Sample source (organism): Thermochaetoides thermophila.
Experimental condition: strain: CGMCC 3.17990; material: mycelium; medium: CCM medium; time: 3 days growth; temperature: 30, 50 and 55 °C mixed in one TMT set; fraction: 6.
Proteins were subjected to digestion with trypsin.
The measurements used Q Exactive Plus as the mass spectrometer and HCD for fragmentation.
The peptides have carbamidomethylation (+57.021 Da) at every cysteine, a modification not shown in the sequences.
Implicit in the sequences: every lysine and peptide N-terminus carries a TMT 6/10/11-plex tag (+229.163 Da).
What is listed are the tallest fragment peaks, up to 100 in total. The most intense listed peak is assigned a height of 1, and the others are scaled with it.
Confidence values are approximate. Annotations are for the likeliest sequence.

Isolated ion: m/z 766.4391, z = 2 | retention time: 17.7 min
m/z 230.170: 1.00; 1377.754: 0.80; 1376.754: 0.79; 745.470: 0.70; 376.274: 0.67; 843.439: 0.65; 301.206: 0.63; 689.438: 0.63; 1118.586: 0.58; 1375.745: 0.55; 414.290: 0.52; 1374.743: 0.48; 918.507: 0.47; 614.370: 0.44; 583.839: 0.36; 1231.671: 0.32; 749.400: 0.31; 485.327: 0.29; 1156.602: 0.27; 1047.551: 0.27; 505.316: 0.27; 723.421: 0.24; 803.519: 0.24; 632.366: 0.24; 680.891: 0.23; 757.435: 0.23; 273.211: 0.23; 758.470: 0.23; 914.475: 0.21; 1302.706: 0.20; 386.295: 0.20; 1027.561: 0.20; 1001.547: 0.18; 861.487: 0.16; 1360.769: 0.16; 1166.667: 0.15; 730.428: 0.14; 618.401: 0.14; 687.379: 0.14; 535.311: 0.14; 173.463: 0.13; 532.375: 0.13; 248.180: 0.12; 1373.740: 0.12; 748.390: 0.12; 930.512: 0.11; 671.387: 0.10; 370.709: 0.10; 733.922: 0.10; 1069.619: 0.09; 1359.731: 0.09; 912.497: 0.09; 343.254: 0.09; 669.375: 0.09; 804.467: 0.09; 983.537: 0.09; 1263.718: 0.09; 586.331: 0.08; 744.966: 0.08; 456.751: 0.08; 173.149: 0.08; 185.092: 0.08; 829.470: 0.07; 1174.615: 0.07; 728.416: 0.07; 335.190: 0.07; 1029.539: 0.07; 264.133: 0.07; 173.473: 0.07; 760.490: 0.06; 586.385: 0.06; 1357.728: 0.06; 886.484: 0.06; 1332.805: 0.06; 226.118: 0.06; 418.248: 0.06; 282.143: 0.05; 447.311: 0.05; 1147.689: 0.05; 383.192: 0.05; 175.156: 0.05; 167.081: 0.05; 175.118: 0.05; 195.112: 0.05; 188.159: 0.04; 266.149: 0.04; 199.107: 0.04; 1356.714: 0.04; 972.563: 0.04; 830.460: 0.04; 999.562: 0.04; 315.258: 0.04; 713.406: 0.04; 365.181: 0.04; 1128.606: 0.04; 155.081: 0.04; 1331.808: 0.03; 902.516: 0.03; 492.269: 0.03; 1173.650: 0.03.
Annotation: 230.170 whole tag | 273.211 a1 | 301.206 b1 | 376.274 y1 | 386.295 a2 | 414.290 b2 | 485.327 b3 | 505.316 y2 | 614.370 b4 | 618.401 y3 | 671.387 b5 | 689.438 y4 | 728.416 b6 | 757.435 prec-H2O 2+ | 804.467 y5 | 843.439 b7 | 861.487 y6 | 886.484 a8 | 914.475 b8 | 918.507 y7 | 999.562 a9 | 1027.561 b9 | 1029.539 y8-H2O | 1047.551 y8 | 1118.586 y9 | 1128.606 a10 | 1156.602 b10 | 1231.671 y10
What it could be: {"AIAEGGDALEK": "99%"}
Molecular formula: C61[13C]8H116N14[15N]2O22; Calculated monoisotopic mass: 1530.8659 Da; Precursor mass error: -1.5 ppm; Explained intensity: 47%; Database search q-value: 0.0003; From protein: Signal recognition particle subunit SRP72 (CTHT_0028810, G0S7U1); Residues: 65-75